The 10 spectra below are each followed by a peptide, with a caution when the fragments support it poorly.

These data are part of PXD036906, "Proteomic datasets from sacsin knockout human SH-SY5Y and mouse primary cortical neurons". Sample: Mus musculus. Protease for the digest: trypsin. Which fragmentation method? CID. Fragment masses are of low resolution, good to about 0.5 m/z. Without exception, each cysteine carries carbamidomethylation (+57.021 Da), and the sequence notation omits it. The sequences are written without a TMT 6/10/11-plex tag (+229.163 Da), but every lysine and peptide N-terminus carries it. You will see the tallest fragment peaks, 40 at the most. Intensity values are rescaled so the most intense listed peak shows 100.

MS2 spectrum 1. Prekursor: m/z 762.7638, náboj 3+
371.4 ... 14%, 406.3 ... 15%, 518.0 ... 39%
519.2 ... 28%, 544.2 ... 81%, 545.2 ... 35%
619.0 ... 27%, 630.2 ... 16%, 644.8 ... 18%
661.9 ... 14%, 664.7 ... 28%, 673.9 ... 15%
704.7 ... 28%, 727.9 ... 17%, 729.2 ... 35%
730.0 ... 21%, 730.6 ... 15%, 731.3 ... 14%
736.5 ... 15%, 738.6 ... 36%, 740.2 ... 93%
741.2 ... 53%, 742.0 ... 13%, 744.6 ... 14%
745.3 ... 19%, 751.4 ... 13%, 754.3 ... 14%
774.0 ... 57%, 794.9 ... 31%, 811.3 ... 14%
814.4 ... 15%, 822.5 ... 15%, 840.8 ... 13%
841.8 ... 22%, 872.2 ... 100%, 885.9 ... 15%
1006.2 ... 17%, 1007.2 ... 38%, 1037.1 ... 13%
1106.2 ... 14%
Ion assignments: 544.2 (y3); 740.2 (y5); 811.3 (y6); 406.3 (y6^2+); 742.0 (y12^2+); 673.9 (b10^2+); 738.6 (b11^2+); 774.0 (b12^2+); 822.5 (b13^2+); 872.2 (b14^2+); 619.0 (y10-H2O^2+); 545.2 (y3 13C); 741.2 (y5 13C)
Putative peptide: LITCSLDLNSEAPVPAK, probability 90%

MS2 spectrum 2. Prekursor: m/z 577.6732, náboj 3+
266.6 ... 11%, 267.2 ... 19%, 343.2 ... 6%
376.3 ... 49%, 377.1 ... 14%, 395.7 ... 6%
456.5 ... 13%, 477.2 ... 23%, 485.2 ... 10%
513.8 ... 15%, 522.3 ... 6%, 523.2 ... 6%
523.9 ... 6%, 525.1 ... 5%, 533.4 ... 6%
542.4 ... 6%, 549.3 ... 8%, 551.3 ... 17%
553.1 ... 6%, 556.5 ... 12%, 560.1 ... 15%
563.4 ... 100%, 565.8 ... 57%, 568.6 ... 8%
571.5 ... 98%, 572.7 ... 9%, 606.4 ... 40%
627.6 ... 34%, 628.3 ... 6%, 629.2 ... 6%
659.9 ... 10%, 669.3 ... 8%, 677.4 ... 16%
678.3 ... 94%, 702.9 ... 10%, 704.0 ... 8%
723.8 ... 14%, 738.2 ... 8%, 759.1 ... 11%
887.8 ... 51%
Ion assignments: 376.3 (y1); 477.2 (y2); 606.4 (y3); 556.5 (b3); 485.2 (b7^2+); 513.8 (b8^2+); 563.4 (b9^2+); 627.6 (b10^2+); 678.3 (b11^2+); 669.3 (b11-H2O^2+); 571.5 (precursor-H2O^3+); 377.1 (y1 13C)
Putative peptide: VNLQEVGGVETK, probability 90%

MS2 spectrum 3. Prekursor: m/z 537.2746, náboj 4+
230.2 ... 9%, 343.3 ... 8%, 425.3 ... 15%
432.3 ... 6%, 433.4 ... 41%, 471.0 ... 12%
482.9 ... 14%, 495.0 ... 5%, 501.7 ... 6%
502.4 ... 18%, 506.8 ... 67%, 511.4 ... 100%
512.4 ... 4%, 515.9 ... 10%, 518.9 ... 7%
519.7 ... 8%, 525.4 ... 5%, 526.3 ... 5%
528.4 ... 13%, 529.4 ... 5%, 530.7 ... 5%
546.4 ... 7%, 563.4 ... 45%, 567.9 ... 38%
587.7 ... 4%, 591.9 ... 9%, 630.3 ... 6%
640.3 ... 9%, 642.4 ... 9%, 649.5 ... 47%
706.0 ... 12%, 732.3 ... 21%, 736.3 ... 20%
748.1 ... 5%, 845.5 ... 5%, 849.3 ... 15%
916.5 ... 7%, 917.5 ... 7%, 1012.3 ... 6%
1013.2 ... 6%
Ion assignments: 425.3 (y3); 432.3 (y7^2+); 482.9 (y8^2+); 511.4 (y9^2+); 567.9 (y10^2+); 649.5 (y11^2+); 433.4 (y11^3+); 706.0 (y12^2+); 471.0 (y12^3+); 736.3 (b4); 849.3 (b5); 1012.3 (b6); 506.8 (b6^2+); 563.4 (b7^2+); 591.9 (b8^2+); 642.4 (b9^2+); 845.5 (y7-H2O); 502.4 (y9-H2O^2+); 640.3 (y11-H2O^2+)
Putative peptide: EYDVLYLGTEDGHLHR, probability 99%

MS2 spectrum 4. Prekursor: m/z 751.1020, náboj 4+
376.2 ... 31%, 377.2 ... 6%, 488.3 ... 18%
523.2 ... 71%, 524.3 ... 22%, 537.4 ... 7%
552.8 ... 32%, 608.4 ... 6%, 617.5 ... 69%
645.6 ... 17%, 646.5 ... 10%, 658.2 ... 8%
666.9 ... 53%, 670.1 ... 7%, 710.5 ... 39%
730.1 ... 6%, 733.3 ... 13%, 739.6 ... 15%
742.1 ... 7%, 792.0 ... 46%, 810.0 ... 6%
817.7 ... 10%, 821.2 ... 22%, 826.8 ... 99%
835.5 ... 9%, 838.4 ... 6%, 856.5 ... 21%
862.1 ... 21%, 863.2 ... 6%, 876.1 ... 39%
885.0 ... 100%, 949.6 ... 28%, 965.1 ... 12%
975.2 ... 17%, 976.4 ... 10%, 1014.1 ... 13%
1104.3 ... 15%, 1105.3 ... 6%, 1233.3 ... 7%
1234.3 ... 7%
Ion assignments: 376.2 (y1); 523.2 (y2); 670.1 (y3); 537.4 (y7^2+); 666.9 (y9^2+); 792.0 (y11^2+); 856.5 (y12^2+); 949.6 (y14^2+); 1014.1 (y15^2+); 733.3 (b5); 862.1 (b6); 975.2 (b7); 488.3 (b7^2+); 1104.3 (b8); 552.8 (b8^2+); 645.6 (b10^2+); 710.5 (b11^2+); 835.5 (b13^2+); 965.1 (b15^2+); 617.5 (y8^2+ or b9^2+); 885.0 (y13^2+ or b14^2+); 377.2 (y1 13C); 524.3 (y2 13C); 863.2 (b6 13C); 976.4 (b7 13C); 1105.3 (b8 13C)
Putative peptide: IGSMDELEEGESYVCSSDNFFK, probability 99%

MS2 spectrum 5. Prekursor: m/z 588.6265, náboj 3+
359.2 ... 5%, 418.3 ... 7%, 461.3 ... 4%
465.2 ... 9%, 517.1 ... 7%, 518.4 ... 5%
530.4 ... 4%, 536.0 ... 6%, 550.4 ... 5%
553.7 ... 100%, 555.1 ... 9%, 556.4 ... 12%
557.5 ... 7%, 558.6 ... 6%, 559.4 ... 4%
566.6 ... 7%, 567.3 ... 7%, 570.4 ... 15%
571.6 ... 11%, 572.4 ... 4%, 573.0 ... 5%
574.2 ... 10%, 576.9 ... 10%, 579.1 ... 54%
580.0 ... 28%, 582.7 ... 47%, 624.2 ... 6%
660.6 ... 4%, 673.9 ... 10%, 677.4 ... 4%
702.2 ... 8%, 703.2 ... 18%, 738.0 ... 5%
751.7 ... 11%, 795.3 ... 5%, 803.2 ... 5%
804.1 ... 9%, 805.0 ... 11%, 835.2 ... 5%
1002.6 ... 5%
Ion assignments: 677.4 (y6); 703.2 (y13^2+); 359.2 (b1); 465.2 (b6^2+); 624.2 (b9^2+); 673.9 (b10^2+); 751.7 (b12^2+); 582.7 (precursor-H2O^3+)
Putative peptide: ENRGNEGTCVGVSR, probability 99%

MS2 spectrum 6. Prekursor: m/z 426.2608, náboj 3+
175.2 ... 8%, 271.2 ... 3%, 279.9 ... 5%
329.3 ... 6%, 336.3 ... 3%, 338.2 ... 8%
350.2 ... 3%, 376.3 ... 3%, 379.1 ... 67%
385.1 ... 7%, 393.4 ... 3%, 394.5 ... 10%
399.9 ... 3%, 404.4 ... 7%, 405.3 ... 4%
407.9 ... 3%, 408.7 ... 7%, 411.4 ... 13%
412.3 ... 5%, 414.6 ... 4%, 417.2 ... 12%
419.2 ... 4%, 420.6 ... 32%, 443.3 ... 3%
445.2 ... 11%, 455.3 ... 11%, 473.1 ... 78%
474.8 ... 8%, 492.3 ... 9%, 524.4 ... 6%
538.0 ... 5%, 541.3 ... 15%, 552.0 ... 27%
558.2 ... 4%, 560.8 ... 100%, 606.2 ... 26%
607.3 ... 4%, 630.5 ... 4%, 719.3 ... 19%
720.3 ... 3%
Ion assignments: 175.2 (y1); 445.2 (y3); 558.2 (y4); 279.9 (y4^2+); 336.3 (y5^2+); 393.4 (y6^2+); 474.8 (y7^2+); 329.3 (b1); 492.3 (b2); 606.2 (b3); 719.3 (b4); 417.2 (b5^2+); 552.0 (b7^2+); 541.3 (y4-NH3); 420.6 (precursor-H2O^3+); 607.3 (b3 13C); 720.3 (b4 13C)
Putative peptide: VYNLINRR, probability 99%

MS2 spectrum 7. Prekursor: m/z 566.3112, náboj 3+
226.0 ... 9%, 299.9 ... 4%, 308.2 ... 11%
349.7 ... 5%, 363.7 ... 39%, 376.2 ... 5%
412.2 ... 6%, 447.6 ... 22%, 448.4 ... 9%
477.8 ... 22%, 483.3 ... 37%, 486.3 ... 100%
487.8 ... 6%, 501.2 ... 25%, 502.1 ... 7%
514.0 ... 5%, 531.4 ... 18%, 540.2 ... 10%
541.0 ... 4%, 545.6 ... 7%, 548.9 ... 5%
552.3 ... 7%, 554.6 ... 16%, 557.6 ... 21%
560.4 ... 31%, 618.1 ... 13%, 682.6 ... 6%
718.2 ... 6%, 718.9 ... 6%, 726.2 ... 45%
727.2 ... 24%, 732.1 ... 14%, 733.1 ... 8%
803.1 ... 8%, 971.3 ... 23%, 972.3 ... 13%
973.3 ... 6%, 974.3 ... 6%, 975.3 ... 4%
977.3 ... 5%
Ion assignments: 618.1 (y6); 732.1 (y7); 803.1 (y8); 971.3 (y10); 486.3 (y10^2+); 501.2 (b3); 726.2 (b5); 363.7 (b5^2+); 447.6 (b7^2+); 483.3 (b8^2+); 540.2 (b9^2+); 682.6 (b12^2+); 718.2 (b13^2+); 531.4 (b9-H2O^2+); 560.4 (precursor-H2O^3+); 502.1 (b3 13C); 727.2 (b5 13C); 733.1 (y7 13C); 972.3 (y10 13C)
Putative peptide: VTAPQPAANGDLASR, probability 90%

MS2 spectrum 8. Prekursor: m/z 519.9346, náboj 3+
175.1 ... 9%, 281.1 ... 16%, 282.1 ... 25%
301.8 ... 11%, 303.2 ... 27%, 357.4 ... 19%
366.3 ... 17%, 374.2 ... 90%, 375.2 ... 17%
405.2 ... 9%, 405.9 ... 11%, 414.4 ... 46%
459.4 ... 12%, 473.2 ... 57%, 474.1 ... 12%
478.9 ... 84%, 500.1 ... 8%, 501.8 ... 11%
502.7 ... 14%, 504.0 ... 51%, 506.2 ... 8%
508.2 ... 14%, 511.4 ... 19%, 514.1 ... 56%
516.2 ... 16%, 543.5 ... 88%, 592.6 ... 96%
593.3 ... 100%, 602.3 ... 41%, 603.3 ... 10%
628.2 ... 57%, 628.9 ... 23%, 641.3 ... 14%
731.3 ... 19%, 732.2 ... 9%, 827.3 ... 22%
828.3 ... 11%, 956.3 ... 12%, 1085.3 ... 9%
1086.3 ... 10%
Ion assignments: 175.1 (y1); 303.2 (y2); 374.2 (y3); 473.2 (y4); 602.3 (y5); 301.8 (y5^2+); 731.3 (y6); 366.3 (y6^2+); 459.4 (y7^2+); 641.3 (b3); 827.3 (b4); 956.3 (b5); 478.9 (b5^2+); 1085.3 (b6); 543.5 (b6^2+); 592.6 (b7^2+); 628.2 (b8^2+); 514.1 (precursor-H2O^3+); 375.2 (y3 13C); 474.1 (y4 13C); 603.3 (y5 13C); 732.2 (y6 13C); 828.3 (b4 13C)
Putative peptide: YFTWEEVAQR, probability 99%

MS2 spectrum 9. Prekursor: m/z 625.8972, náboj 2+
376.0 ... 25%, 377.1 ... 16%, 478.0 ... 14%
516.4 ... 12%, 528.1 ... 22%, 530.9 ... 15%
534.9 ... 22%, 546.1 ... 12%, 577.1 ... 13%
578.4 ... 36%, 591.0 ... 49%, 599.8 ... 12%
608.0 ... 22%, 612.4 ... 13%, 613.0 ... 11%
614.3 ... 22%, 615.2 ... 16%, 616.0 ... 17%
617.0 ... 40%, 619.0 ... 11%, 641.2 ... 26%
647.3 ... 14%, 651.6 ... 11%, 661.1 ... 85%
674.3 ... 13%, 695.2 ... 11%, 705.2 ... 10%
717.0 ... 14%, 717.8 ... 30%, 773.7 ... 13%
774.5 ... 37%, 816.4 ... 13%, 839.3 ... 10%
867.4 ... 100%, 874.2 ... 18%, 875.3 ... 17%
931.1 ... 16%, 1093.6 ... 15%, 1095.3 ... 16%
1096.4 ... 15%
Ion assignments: 376.0 (y1); 546.1 (y3); 674.3 (y4); 874.2 (y6); 577.1 (b3); 705.2 (b4); 528.1 (y3-H2O); 617.0 (precursor-H2O^2+)
Putative peptide: FSLQGLK, probability 75%

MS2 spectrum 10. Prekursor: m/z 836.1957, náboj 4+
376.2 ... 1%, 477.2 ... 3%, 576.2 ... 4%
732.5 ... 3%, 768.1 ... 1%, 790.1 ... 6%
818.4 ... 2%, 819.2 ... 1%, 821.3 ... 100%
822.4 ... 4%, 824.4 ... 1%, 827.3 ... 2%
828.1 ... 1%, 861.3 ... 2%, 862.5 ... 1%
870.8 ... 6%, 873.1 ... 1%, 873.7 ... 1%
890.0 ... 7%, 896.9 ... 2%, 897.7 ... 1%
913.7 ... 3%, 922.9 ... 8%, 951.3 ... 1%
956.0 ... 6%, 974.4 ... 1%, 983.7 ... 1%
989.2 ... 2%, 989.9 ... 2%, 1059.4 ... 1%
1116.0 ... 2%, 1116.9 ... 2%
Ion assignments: 477.2 (y2); 576.2 (y3); 732.5 (y5); 861.3 (y6); 821.3 (b5); 1116.0 (b18^2+); 922.9 (b23^3+); 822.4 (b5 13C); 862.5 (y6 13C)
Putative peptide: DFLSEASIMGQFDHPNVIHLEGVVTK, probability 50% or DFLGEASIM[Oxidation]GQFDHPNIIHLEGVVTK, probability 40%